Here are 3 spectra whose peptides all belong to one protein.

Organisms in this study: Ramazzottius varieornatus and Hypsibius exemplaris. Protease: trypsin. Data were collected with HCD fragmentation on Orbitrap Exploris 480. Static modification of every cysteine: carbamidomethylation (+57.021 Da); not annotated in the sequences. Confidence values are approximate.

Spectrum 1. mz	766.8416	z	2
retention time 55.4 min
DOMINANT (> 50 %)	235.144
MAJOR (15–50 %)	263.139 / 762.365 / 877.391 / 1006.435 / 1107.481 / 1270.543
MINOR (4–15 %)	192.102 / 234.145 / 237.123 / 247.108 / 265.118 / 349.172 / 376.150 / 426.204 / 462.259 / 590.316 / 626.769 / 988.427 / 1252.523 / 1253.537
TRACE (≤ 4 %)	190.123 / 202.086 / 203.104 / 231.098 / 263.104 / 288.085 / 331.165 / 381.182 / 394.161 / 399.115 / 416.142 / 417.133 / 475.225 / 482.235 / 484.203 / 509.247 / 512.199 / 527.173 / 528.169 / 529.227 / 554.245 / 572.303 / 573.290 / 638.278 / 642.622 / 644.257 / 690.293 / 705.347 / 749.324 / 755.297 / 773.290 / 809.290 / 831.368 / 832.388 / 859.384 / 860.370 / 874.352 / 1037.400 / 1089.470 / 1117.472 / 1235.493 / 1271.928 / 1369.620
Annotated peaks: 203.104 int TE-28, 231.098 int TE, 234.145 y2, 235.144 a2, 237.123 int YT-28, 247.108 int YT-18, 263.139 b2, 265.118 int YT, 288.085 int N[Deamidated]GD, 331.165 y3-18, 349.172 y3, 376.150 int YTE-18, 394.161 int YTE, 416.142 int N[Deamidated]GDQ, 426.204 b3, 462.259 y4, 509.247 b4-18, 554.245 y10^2+, 572.303 y5-18, 573.290 y5-17, 590.316 y5, 626.769 y11-18^2+, 638.278 b5-18, 705.347 y6, 762.365 y7, 859.384 y8-18, 860.370 y8-17, 877.391 y8, 988.427 y9-18, 1006.435 y9, 1089.470 y10-18, 1107.481 y10, 1252.523 y11-18, 1270.543 y11, 1369.620 y12
Peptide call: YVYTEN[Deamidated]GDQLDSK, 0.99

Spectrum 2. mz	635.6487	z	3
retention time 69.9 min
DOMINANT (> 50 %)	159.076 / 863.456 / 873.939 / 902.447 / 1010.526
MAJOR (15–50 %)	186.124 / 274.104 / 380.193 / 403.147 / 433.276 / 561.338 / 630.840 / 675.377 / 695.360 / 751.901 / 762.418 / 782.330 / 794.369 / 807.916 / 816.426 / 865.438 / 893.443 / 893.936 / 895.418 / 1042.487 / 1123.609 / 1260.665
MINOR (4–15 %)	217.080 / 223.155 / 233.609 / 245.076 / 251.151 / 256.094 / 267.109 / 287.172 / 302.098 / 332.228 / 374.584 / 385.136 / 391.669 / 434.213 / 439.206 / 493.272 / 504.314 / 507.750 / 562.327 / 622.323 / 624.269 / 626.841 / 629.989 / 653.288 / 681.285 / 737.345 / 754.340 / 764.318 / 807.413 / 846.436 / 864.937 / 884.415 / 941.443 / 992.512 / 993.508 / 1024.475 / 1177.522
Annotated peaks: 159.076 b2, 186.124 int GK, 217.080 int DE-28, 223.155 int HI-28, 245.076 int DE, 251.151 int HI, 256.094 b3-18, 267.109 int EH, 274.104 b3, 287.172 int TGK, 302.098 int GDE, 332.228 y3, 380.193 int LEH, 385.136 b4-18, 391.669 b7^2+, 403.147 b4, 433.276 y4, 439.206 b8-18^2+, 504.314 y5, 561.338 y6, 622.323 y12-17^2+, 630.840 y12^2+, 675.377 y7, 695.360 y13^2+, 751.901 y14^2+, 754.340 a7, 762.418 y8, 764.318 b7-18, 782.330 b7, 807.413 y15-18^2+, 807.916 y15-17^2+, 816.426 y15^2+, 846.436 y9-17, 863.456 y9, 864.937 y16-18^2+, 873.939 y16^2+, 893.443 y17-18^2+, 893.936 y17-17^2+, 895.418 b8, 902.447 y17^2+, 992.512 y10-18, 993.508 y10-17, 1010.526 y10, 1024.475 b9-18, 1042.487 b9, 1123.609 y11, 1260.665 y12
Peptide call: TGDELEHIFTSNGATGKK, 0.99

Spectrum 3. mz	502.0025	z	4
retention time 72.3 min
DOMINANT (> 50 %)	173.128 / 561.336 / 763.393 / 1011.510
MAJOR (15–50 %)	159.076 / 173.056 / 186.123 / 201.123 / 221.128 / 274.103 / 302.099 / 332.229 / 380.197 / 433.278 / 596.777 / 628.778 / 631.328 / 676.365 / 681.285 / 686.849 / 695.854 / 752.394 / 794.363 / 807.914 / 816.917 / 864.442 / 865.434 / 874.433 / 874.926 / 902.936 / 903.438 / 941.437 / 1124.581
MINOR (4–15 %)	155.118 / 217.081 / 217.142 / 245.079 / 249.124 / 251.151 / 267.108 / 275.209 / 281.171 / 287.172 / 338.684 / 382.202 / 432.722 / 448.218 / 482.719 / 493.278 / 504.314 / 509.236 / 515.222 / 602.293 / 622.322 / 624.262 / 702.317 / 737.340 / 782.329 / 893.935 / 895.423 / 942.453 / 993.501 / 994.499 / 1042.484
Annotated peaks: 159.076 int TG, 173.056 int GD, 173.128 a2, 186.123 int GK, 201.123 b2, 217.081 int DE-28, 217.142 y4^2+, 221.128 int FT-28, 245.079 int DE, 249.124 int FT, 251.151 int HI, 267.108 int EH, 274.103 int TGD, 275.209 y2, 281.171 y6^2+, 287.172 int TGK, 302.099 int GDE, 332.229 y3, 338.684 y7^2+, 382.202 y8^2+, 432.722 y9^2+, 433.278 y4, 493.278 int LEHI, 504.314 y5, 509.236 int ELEH, 561.336 y6, 602.293 y17^3+, 622.322 y12-18^2+, 631.328 y12^2+, 676.365 y7, 686.849 y13-18^2+, 695.854 y13^2+, 752.394 y14^2+, 763.393 y8, 807.914 y15-18^2+, 816.917 y15^2+, 864.442 y9, 865.434 y16-18^2+, 874.433 y16^2+, 893.935 y17-18^2+, 902.936 y17^2+, 903.438 y17^2+ iso1, 993.501 y10-18, 994.499 b9, 1011.510 y10, 1124.581 y11
Peptide call: VTGDELEHIFTSN[Deamidated]GATGKK, 0.99

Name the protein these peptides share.
SAHS6 (RvY_02421-1, A0A1D1UJP0, Ramazzottius varieornatus).

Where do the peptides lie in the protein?
YVYTENGDQLDSK (117-129), VTGDELEHIFTSNGATGKK (145-163), TGDELEHIFTSNGATGKK (146-163).

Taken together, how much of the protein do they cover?
Coverage by residue: 32 of 172 (19%).